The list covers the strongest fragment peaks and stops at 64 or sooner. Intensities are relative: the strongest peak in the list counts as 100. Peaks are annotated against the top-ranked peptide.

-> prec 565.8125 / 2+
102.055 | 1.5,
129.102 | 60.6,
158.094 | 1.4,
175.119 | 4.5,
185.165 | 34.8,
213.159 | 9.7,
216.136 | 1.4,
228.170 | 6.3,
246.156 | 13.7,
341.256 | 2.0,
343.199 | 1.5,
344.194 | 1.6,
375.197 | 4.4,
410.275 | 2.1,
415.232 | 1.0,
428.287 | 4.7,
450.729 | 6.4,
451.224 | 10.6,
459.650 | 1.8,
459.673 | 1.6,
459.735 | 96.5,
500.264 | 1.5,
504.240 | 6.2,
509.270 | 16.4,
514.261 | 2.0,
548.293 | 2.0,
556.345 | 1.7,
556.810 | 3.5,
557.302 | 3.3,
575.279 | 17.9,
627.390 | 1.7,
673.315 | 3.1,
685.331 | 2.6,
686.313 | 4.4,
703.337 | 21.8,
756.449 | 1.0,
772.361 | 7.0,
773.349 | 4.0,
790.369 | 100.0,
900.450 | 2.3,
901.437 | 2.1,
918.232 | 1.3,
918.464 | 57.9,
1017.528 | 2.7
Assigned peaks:
175.12,y1 +R
246.16,y2 +A
375.20,y3 +E
504.24,y4 +E
575.28,y5 +A
703.34,y6 +Q
790.37,y7 +S
918.46,y8 +K
459.74,y8 2+
1017.53,y9 +V
509.27,y9 2+
213.16,b2 +LV
341.26,b3 +K
428.29,b4 +S
556.35,b5 +Q
158.09,y1-NH3
685.33,y6-H2O
686.31,y6-NH3
772.36,y7-H2O
773.35,y7-NH3
900.45,y8-H2O
901.44,y8-NH3
450.73,y8-H2O 2+
451.22,y8-NH3 2+
500.26,y9-H2O 2+
410.28,b4-H2O
185.17,a2
556.81,prec-H2O 2+
557.30,prec-NH3 2+
216.14,KS internal
228.17,VK internal
344.19,KSQ internal
415.23,KSQA internal
102.06,immonium E
Sequences that fit: {"LVKSQAEEAR": "99%"}
Precursor mass error: +1.2 ppm
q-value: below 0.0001
Order taken from the database: none

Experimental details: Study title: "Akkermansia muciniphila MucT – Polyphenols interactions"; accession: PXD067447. The origin of the sample is Akkermansia muciniphila ATCC BAA-835. Conditions of this sample: strain: MucT (ATCC BAA-835); material: cells; medium: basal medium; treatment: vehicle control; time: 21 h. Proteolysis was carried out with trypsin. MS/MS on Orbitrap Exploris 480, fragmentation by HCD.